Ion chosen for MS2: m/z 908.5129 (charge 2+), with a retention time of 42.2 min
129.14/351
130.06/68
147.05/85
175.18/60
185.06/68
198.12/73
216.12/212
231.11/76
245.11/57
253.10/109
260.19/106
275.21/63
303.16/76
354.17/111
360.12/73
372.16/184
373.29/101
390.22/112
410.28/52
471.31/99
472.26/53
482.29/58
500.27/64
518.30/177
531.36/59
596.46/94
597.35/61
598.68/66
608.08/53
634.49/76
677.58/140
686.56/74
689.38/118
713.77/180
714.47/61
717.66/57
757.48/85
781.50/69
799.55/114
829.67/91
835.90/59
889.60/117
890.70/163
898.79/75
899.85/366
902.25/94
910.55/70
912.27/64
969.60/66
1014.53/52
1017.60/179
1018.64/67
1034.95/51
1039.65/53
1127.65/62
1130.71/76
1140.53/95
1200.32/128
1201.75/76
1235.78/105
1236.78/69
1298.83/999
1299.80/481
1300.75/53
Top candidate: ASGSSKPAIQSISASALLK, 99%
Chemical formula: C78H138N22O27 | Cleavages seen: 15 of 18 | Source protein: Protein MCM10 homolog (Mcm10, Q0VBD2)
Assignments: 129.14 (y1-H2O); 147.05 (y1); 198.12 (b3-H2O); 216.12 (b3); 260.19 (y2); 275.21 (a4); 303.16 (b4); 372.16 (b5-H2O); 373.29 (y3); 390.22 (b5); 500.27 (b6-H2O); 518.30 (b6); 531.36 (y5); 689.38 (y7); 757.48 (y15(2+)); 781.50 (b9-H2O); 799.55 (b9); 829.67 (y17(2+)); 889.60 (y9); 899.85 (parent-H2O(2+)); 910.55 (b10-NH3); 1014.53 (b11); 1017.60 (y10); 1018.64 (y10+i); 1127.65 (b12); 1130.71 (y11); 1201.75 (y12); 1298.83 (y13); 1299.80 (y13+i)

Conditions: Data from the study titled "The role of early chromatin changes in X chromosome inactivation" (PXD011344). The analysed material came from Mus musculus. The sample: strain: TX1072 female embryonic stem cell line or derived clone; material: embryonic stem cell nuclear extract; extract: anti-FLAG immunoprecipitation, on-bead digest. Enzymatic digestion was performed using trypsin. Instrument used: Orbitrap Fusion. Fragmentation used: HCD. MS2 resolution: low (0.5 m/z tolerance).